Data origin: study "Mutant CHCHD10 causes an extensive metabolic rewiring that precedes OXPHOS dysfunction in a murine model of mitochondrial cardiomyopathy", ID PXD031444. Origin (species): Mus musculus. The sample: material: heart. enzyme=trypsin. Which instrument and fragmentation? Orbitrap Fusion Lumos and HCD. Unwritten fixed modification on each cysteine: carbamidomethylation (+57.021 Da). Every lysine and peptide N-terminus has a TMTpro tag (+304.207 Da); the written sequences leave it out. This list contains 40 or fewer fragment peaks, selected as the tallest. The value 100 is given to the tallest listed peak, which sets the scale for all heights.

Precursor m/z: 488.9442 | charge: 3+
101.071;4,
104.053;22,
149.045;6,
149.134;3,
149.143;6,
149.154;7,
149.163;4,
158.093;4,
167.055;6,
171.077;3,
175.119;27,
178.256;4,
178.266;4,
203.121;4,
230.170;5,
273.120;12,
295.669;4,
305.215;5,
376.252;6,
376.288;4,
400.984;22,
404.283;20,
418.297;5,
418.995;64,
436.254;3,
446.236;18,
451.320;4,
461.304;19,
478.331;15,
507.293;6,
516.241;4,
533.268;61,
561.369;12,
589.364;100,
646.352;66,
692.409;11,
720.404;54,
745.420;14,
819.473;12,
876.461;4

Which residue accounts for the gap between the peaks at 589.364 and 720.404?
Delta = 131.040; match: methionine (M) (residue mass 131.040).

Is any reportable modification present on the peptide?
Modifications to report: none.

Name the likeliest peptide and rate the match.
VGQMVISGVDR (firm, 99%)

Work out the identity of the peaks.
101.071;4 [immonium Q],
104.053;22 [immonium M],
149.045;6 [?],
149.134;3 [?],
149.143;6 [?],
149.154;7 [?],
149.163;4 [?],
158.093;4 [y1-17],
167.055;6 [?],
171.077;3 [?],
175.119;27 [y1],
178.256;4 [?],
178.266;4 [?],
203.121;4 [?],
230.170;5 [?],
273.120;12 [y2-17],
295.669;4 [?],
305.215;5 [cleaved tag],
376.252;6 [?],
376.288;4 [a1],
400.984;22 [?],
404.283;20 [b1],
418.297;5 [?],
418.995;64 [?],
436.254;3 [?],
446.236;18 [y4],
451.320;4 [?],
461.304;19 [b2],
478.331;15 [?],
507.293;6 [?],
516.241;4 [y5-17],
533.268;61 [y5],
561.369;12 [a3],
589.364;100 [b3],
646.352;66 [y6],
692.409;11 [a4],
720.404;54 [b4],
745.420;14 [y7],
819.473;12 [b5],
876.461;4 [y8]

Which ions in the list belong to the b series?
b1, b2, b3, b4 and b5.

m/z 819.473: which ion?
The signal at m/z 819.473 is annotated b5: the first 5 residues (VGQMV), charge 1+.